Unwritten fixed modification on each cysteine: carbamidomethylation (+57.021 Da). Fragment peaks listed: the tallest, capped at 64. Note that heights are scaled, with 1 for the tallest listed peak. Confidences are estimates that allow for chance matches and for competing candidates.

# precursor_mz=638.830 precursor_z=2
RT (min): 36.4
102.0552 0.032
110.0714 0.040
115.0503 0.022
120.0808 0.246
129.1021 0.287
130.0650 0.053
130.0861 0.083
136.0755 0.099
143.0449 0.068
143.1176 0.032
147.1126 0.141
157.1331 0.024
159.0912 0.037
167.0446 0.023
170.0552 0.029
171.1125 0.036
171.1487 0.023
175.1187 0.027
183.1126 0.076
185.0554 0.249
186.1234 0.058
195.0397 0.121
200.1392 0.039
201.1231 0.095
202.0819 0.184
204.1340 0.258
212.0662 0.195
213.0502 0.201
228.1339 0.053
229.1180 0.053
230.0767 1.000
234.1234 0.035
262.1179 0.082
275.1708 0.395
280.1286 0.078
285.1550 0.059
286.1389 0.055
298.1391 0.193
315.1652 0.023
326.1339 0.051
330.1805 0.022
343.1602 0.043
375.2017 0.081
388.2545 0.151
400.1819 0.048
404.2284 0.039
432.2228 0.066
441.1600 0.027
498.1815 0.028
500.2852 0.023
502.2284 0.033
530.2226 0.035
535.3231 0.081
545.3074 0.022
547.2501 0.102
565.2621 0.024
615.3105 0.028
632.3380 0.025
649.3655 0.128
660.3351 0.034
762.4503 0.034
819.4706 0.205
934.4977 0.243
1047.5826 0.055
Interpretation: DNLDGLNFIAGK, probability 99%
Elemental formula: C56H89N15O19 | Calculated mass: 1275.6459 Da | Bond coverage: 10 of 11 | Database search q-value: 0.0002 | Protein: Glucose-6-phosphate isomerase (pgi, A3DBX9) | Organism: Acetivibrio thermocellus | Measured neutral mass: 1275.645 Da
Ions assigned: 120.08 is imm(F), 129.10 is y1-H2O, 130.09 is y1-NH3, 143.12 is internal GL-CO, 147.11 is y1, 171.11 is internal GL, 186.12 is y2-H2O, 200.14 is internal NL-CO, 201.12 is internal LD-CO, 202.08 is a2, 204.13 is y2, 212.07 is b2-H2O, 213.05 is b2-NH3, 228.13 is internal NL, 229.12 is internal LD, 230.08 is b2, 234.12 is internal NF-CO, 262.12 is internal NF, 275.17 is y3, 285.16 is internal GLN, 286.14 is internal LDG, 315.17 is a3, 326.13 is b3-NH3, 343.16 is b3, 375.20 is internal LNF, 388.25 is y4, 400.18 is internal NLDG, 432.22 is internal GLNF, 441.16 is b4-NH3, 498.18 is b5-NH3, 535.32 is y5, 632.34 is y6-NH3, 649.37 is y6, 762.45 is y7, 819.47 is y8, 934.50 is y9, 1047.58 is y10

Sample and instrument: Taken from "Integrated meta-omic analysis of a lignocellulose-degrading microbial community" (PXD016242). Experimental condition: organism: SEM1b microbial consortium (Ruminiclostridium thermocellum, Coprothermobacter proteolyticus, Methanothermobacter thermautotrophicus and others); material: cells from culture; medium: spruce cellulose medium; time: 13 h. Peptides were produced with trypsin as the protease. Instrument and fragmentation method: Q Exactive, HCD.